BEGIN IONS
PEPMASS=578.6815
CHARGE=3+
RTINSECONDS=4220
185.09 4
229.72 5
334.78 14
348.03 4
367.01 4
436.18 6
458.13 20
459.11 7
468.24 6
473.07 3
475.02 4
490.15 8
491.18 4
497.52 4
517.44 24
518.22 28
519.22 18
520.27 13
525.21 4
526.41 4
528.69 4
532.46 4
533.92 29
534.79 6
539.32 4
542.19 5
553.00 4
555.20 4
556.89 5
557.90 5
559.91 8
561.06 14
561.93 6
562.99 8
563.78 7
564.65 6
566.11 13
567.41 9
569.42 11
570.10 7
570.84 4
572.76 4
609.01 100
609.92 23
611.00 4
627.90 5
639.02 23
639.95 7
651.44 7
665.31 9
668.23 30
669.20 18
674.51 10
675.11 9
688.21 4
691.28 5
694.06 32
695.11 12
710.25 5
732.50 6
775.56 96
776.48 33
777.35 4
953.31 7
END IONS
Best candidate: ALYGLPPLKLPIPGER (secure, 99%)
Mods: none
Formula: C83H136N20O20
Theoretical neutral mass: 1733.0240 Da
Error: -0.8 ppm
Explained intensity: 54%
Observed mass: 1733.023 Da
Explained peaks:
* 185.09 = b_2
* 334.78 = y_6++
* 348.03 = b_3
* 458.13 = y_4
* 459.11 = y_4 13C
* 490.15 = a_5
* 517.44 = y_14+++
* 518.22 = b_5
* 533.92 = b_10++
* 609.01 = y_11++
* 639.02 = b_12++
* 665.31 = y_12++
* 668.23 = y_6
* 694.06 = y_13++
* 775.56 = y_14++

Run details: Digestion: trypsin. The method of fragmentation was CID. The fragment scans are low resolution (about ±0.5 m/z).